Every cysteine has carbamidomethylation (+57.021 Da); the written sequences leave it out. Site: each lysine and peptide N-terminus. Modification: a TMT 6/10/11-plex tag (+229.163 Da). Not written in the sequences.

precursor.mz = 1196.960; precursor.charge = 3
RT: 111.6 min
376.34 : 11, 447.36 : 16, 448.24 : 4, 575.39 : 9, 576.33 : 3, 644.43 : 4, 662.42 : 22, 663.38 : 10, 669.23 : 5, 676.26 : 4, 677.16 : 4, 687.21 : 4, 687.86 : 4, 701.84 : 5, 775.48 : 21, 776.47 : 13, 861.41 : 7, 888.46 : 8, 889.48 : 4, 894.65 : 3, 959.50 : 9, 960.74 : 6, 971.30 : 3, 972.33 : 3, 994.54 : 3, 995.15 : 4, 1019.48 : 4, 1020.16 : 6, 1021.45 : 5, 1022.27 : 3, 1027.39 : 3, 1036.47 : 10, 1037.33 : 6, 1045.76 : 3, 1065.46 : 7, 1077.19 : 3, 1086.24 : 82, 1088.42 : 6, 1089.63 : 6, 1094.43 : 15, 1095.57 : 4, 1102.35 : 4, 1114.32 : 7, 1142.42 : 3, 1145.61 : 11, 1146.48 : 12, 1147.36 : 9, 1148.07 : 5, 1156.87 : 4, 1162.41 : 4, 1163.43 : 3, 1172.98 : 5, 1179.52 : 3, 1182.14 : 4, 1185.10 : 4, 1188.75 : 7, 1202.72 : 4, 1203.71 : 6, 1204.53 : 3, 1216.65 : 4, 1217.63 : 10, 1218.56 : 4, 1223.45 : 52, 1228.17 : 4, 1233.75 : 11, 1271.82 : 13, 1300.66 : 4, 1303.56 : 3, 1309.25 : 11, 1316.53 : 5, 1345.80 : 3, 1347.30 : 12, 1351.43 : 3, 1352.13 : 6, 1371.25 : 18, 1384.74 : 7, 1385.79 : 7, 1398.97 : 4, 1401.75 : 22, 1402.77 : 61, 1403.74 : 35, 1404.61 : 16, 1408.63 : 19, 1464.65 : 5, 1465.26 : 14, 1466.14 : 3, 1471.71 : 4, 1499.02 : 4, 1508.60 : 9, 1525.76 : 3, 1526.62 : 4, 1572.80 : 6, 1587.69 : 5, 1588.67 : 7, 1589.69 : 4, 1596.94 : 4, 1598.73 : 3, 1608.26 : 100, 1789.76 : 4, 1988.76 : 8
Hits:
* VTVDQAEETTVGQAEEATVGQAGEAILSQAK (prob. 99%)
Chemical formula: C146[13C]8H256N38[15N]2O57 | Theoretical neutral mass: 3587.8572 Da | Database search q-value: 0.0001 | Protein: A-kinase anchor protein 5 (Akap5, D3YVF0) | Observed mass: 3587.858 Da
Identified fragments: 376.34: y1, 447.36: y2, 575.39: y3, 662.42: y4, 775.48: y5, 1145.61: y9, 1216.65: y10, 1401.75: y12, 1309.25: y24(2+), 1202.72: b9, 1402.77: b11, 894.65: b15(2+), 994.54: b17(2+), 1385.79: b11-17, 1036.47: b18-18(2+) or b18-17(2+), 1094.43: y20(2+) or b19(2+), 448.24: y2 iso1, 576.33: y3 iso1, 663.38: y4 iso1, 776.47: y5 iso1, 1403.74: b11 iso1

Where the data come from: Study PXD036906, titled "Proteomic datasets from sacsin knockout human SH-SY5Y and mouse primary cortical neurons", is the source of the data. Material from Mus musculus was analysed. Lysates acetone precipitated, reduced, alkylated, trypsin digested, TMT labelled and mixed, high pH reversed-phase fractionated into 24 concatenated fractions; nanoLC C18 on Orbitrap Fusion Lumos in SPS-MS3 mode. Digestion of the proteins employed trypsin. How were the ions fragmented? By CID. Fragments were measured at unit resolution, so match them within 0.5 m/z.